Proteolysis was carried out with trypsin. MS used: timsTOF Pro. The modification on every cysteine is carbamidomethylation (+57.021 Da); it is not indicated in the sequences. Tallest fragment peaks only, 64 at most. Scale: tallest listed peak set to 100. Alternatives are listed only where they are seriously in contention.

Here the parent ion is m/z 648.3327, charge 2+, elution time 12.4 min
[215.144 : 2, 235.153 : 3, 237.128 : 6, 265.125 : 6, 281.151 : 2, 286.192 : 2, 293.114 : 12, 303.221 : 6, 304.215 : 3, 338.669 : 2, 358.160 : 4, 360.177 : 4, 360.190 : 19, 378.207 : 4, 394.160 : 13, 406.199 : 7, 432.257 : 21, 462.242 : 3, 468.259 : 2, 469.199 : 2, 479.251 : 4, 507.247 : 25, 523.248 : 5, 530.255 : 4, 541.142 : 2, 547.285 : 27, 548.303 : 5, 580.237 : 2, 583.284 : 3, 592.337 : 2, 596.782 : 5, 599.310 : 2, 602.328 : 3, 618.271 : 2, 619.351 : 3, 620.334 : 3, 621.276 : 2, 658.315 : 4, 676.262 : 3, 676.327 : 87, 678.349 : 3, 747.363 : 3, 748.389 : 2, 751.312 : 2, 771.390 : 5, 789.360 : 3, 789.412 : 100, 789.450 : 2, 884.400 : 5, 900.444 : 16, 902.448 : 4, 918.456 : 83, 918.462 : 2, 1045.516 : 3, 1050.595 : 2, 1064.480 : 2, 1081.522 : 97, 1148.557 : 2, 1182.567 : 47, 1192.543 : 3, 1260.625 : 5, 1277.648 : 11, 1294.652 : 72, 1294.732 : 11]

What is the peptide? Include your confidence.
1. LTYEIEDEKR [near certain]

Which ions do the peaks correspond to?
y2-NH3+: 286.192
int. YE: 293.114
y5++: 338.669
int. IED: 358.160
b3-H2O+: 360.190
b3+: 378.207
int. TYE: 394.160
int. YEI: 406.199
y3+: 432.257
a4+: 479.251
b4+: 507.247
y4-NH3+: 530.255
y4+: 547.285
a5+: 592.337
b5+: 620.334
y5-H2O+: 658.315
y5+: 676.327
y6+: 789.412
y7-H2O+: 900.444
y7+: 918.456
y8+: 1081.522
y9+: 1182.567

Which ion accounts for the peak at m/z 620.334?
The peak at m/z 620.334 belongs to b5+, i.e. the first 5 residues (LTYEI), charge 1+.

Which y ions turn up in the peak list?
y3, y4, y5, y6, y7, y8 and y9.